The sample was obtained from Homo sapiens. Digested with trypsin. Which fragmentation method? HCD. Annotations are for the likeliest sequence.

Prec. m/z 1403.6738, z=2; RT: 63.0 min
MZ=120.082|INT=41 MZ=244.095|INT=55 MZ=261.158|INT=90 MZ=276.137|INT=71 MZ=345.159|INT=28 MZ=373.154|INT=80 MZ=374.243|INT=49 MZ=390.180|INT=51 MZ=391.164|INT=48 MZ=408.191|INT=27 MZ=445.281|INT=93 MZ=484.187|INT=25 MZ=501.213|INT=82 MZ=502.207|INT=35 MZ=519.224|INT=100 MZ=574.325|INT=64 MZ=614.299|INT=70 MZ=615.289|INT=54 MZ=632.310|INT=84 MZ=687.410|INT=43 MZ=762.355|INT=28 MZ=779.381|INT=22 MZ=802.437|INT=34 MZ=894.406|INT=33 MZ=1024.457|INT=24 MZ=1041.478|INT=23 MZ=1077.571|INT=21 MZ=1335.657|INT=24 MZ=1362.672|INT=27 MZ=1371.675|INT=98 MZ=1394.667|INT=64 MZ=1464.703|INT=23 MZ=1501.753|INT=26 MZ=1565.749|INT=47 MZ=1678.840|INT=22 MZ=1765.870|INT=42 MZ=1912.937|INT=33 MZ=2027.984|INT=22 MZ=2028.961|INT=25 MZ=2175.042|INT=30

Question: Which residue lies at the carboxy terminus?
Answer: K = lysine.

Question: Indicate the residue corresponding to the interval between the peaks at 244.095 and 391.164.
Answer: The residue mass of phenylalanine (F) is 147.068, which matches the gap of 147.069.

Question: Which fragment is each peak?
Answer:
120.08	Imm-F
244.10	b2
261.16	y2
276.14	internal FQ
373.15	b3-H2O
374.24	y3
390.18	internal NFQ
391.16	b3
445.28	y4
501.21	b4-H2O
519.22	b4
574.33	y5
614.30	b5-H2O
615.29	b5-NH3
632.31	b5
687.41	y6
762.36	b6-NH3
779.38	b6
802.44	y7
894.41	b7
1024.46	b8-NH3
1041.48	b8
1077.57	y9
1335.66	y11
1371.68	precursor-CH4SO^2
1394.67	precursor-H2O^2
1464.70	y12
1501.75	y13-CH4SO
1565.75	y13
1678.84	y14
1765.87	y15
1912.94	y16
2027.98	y17
2175.04	y18

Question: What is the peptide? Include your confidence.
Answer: ENFQIFDFSLTEEEM[Oxidation]KDIEALNK 99%

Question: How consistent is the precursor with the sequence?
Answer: The theoretical value, m/z 1403.6600, yields a relative error of +9.8 ppm.

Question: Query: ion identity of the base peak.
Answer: m/z: 519.224 | Ion: b4 | Description: the first 4 residues (ENFQ), charge 1+

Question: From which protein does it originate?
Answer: Aldo-keto reductase family 1 member D1 (AKR1D1, P51857), residues 282 to 304.

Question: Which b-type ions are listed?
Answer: b2, b3, b4, b5, b6, b7 and b8.